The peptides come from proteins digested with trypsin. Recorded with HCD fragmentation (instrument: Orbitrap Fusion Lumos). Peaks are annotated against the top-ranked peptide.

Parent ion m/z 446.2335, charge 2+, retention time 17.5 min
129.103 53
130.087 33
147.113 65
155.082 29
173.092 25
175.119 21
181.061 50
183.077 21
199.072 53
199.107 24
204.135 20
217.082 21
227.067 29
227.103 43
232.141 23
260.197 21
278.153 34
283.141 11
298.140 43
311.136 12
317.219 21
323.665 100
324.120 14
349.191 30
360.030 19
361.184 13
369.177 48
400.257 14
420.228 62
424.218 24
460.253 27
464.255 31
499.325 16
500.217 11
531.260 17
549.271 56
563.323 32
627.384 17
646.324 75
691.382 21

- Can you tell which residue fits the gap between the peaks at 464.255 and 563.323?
  The difference is 99.068, which corresponds to valine (V), residue mass 99.068.

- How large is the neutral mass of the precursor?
  Take the m/z, subtract 1.00728, multiply what remains by 2, and you get 890.452 Da.

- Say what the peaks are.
  129.10 y1-H2O, 130.09 y1-NH3, 147.11 y1, 173.09 a2, 183.08 b2-H2O, 204.14 y2, 311.14 b4-H2O, 317.22 y3, 400.26 y4-CH4SO, 464.26 y4, 499.33 y5-CH4SO, 563.32 y5, 627.38 y7-CH4SO, 691.38 y7

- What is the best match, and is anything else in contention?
  EAGAVM(ox)LGK
Confidence: 0.99
Alternative assignments: -
Apparently also in the isolation window: EDPEAAMK, charge 2, m/z 445.70; its peaks: 278.15 y2, 349.19 y3, 420.23 y4, 549.27 y5, 646.32 y6